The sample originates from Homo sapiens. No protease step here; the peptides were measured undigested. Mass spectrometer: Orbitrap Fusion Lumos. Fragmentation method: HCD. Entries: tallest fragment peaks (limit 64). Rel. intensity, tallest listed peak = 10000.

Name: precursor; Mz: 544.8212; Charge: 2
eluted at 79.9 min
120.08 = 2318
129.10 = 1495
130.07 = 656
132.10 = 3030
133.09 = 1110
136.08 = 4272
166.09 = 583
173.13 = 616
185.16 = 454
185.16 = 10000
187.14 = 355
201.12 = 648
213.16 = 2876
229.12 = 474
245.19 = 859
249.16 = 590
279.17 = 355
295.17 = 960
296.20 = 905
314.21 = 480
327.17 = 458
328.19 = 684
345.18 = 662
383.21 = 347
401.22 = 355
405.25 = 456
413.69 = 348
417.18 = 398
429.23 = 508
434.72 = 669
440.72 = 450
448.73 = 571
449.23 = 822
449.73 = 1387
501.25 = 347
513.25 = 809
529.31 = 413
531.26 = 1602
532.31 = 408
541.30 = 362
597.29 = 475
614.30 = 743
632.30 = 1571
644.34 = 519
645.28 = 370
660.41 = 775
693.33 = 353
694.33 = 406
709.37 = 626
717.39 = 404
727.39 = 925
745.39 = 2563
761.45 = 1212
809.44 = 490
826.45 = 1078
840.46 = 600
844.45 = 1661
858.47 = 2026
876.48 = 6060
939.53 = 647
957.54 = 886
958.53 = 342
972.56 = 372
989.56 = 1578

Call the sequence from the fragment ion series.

Precursor record: m/z 544.8212 | charge 2+ | neutral mass 1087.628 Da.

y ions, from the C-terminus, starting at water plus a proton (19.018):
y1 132.10: +113.08 = L/I
y2 245.19: +113.09 = L/I
y4 532.31: +287.12 = possibly T + W
y5 660.41: +128.10 = K
y6 761.45: +101.04 = T
y7 876.48: +115.03 = D
y8 989.56: +113.08 = L/I
Between the last y ion and the whole peptide (MH+): 99.08 = V

Start at 1.007 (a proton) and follow the b series from the N-terminus:
b2 213.16: +212.15 = possibly L/I + V
b3 328.19: +115.03 = D
b4 429.23: +101.04 = T
b 844.45: +415.22 = a gap that this step does not resolve
b 957.54: +113.09 = L/I
From the final b ion to the whole peptide (MH+ minus water): 113.08 = L/I

The steps fix VLDTK<gap 287.12>LL, where a mass stands for residues that they leave open. Any L could be I.

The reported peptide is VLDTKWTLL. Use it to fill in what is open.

287.12 Da is WT, whose residues add up to 287.127.
The peptide's calculated mass is 1087.628 Da.

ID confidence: very high
Identified fragments:
132.10 y1
185.16 a2
201.12 internal LD-CO
213.16 b2
229.12 internal LD
245.19 y2
279.17 b5++
327.17 internal DTK-H2O
328.19 b3
345.18 internal DTK
383.21 internal WTL-H2O
401.22 internal WTL
429.23 b4
531.26 internal DTKW
532.31 y4
660.41 y5
761.45 y6
826.45 b7-H2O
844.45 b7
858.47 y7-H2O
876.48 y7
939.53 b8-H2O
957.54 b8
989.56 y8